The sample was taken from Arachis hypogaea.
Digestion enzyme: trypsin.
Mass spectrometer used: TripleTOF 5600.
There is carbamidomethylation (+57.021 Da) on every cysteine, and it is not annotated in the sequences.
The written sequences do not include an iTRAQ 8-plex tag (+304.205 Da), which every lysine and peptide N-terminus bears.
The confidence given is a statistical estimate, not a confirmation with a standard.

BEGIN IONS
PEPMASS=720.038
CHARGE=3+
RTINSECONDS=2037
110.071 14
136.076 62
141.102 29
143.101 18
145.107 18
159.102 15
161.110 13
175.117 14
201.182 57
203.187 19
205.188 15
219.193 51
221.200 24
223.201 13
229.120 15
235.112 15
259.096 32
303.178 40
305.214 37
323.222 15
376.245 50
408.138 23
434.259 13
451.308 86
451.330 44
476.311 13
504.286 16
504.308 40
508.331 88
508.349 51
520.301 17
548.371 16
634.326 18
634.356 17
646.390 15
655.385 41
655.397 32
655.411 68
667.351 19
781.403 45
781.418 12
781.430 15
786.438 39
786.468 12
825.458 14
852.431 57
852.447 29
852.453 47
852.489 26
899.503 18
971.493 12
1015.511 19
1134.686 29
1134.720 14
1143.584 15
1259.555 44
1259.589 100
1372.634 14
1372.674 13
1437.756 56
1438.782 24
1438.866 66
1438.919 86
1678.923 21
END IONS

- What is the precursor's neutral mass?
  2157.092 Da = 3 × (m/z − 1.00728).

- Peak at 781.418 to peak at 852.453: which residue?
  The difference is 71.035, which corresponds to alanine (A), residue mass 71.037.

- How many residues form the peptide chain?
  It contains 13 residues.

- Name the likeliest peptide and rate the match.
  AQYNAYEDLMFGK
Probability: 99%
Not ruled out: n/a

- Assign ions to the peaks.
  b8 1259.589, y2 508.331, y3 655.411, imm. Y 136.076, b1 376.245, b5 852.453, b2 504.308, y4 786.438, tag ion 305.214, internal YED 408.138, b6 1015.511, y7 1143.584, b9 1372.674, a2 476.311, b4 781.418

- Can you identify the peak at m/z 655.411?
  You are looking at y3 at m/z 655.411, which corresponds to the last 3 residues (FGK), charge 1+.

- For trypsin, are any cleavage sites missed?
  Missed cleavages: none.

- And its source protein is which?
  Uncharacterized protein (Ahy_B06g085142, A0A444YTM4), residues 85 to 97; number of other genes with the same peptide: 1.

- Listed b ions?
  b1, b2, b4, b5, b6, b8 and b9.